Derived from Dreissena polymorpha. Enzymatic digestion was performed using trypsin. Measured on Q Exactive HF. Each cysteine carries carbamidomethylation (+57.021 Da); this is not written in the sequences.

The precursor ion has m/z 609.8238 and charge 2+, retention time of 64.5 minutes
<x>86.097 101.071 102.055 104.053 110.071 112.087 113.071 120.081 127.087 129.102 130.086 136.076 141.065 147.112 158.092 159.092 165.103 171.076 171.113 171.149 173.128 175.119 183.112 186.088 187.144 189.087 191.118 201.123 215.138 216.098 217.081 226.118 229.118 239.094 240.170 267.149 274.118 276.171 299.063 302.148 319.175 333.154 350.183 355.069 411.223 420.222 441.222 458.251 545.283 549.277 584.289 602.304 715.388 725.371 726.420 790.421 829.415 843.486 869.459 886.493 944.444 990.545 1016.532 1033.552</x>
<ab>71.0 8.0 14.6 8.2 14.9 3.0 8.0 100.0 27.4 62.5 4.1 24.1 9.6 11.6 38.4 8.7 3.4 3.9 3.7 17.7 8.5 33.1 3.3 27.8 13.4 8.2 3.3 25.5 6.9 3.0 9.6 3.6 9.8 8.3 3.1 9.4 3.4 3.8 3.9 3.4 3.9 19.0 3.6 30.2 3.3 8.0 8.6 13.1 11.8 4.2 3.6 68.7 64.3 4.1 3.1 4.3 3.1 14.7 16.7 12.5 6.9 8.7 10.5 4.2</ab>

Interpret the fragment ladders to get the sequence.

Neutral mass 1217.633 Da (precursor m/z 609.8238, 2+).

Reading the y ions from the C-terminus, with water plus a proton (19.018) as the start:
y1 175.119: +156.101 = R
y3 458.251: +283.132 = a gap that may be P + W (this step gives no order)
y4 545.283: +87.032 = S
y5 602.304: +57.021 = G
y6 715.388: +113.084 = L/I
y7 886.493: +171.105 = K(+43.01)
y8 1033.552: +147.059 = F
Subtracting the last y ion from MH+: 185.09 = a gap that may be A + N, or G + Q (this step gives no order)

b series | from N-terminus | start H+ (1.007):
b2 186.088: +185.081 = a gap that may be A + N, or G + Q (this step gives no order)
b3 333.154: +147.066 = F

Combined: [185.081 Da]FK[Carbamyl]LGS[283.132 Da]R. These steps give only the mass of each gap. Mass does not tell L from I, so L stands for either.

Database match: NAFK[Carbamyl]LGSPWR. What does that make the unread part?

Gap 185.081 -> NA (185.080)
Gap 283.132 -> PW (283.132)
Total: 1217.631 Da calculated, 1217.633 Da from the precursor.

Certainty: good, 90%
Peak assignments:
imm(L/I): 86.097
imm(R-NH3): 112.087
imm(F): 120.081
a2: 158.092
imm(W): 159.092
int LG: 171.113
y1: 175.119
b2: 186.088
int FK[Carbamyl]: 319.175
b3: 333.154
y3-NH3: 441.222
y3: 458.251
y4: 545.283
y5-H2O: 584.289
y5: 602.304
y6: 715.388
y7-NH3: 869.459
y7: 886.493
y8-NH3: 1016.532
y8: 1033.552